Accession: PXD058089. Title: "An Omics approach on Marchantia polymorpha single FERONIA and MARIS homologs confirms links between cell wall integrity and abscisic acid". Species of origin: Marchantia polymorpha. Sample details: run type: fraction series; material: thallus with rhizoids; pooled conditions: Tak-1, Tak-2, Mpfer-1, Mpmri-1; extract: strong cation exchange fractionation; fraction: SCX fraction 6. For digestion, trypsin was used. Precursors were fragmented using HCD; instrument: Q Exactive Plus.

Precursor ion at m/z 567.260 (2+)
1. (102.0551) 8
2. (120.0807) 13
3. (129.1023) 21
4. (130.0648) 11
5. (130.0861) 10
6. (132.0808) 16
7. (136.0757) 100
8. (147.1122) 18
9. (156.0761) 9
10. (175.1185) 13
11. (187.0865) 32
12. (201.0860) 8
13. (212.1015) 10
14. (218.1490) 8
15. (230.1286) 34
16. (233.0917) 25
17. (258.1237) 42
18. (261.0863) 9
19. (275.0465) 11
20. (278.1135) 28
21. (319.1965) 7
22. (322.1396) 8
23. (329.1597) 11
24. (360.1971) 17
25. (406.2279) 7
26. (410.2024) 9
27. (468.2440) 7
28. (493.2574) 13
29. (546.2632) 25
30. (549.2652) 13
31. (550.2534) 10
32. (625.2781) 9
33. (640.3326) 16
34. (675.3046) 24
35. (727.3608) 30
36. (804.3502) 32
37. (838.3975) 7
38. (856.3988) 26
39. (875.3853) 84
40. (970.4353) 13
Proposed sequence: YNESFSSTAK
Certainty: 99%
Close rivals: none close
Modified residues: none
Formula: C49H72N12O19
Monoisotopic mass: 1132.5037 Da
Intensity explained: 43%
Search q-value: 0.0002
From protein: TPM domain-containing protein (AXG93_1842s1090, A0A176WGG9)
Location: 198-207
Residues whose order the peaks leave open: none
Interpreted peaks: y1+ (147.1122), y2+ (218.1490), y3+ (319.1965), y4+ (406.2279), y5+ (493.2574), y6+ (640.3326), y7+ (727.3608), y8+ (856.3988), y9+ (970.4353), b2+ (278.1135), y1-H2O+ (129.1023), y1-NH3+ (130.0861), y8-H2O+ (838.3975), b2-NH3+ (261.0863), int SFS (322.1396), immonium E (102.0551), immonium F (120.0807), immonium Y (136.0757)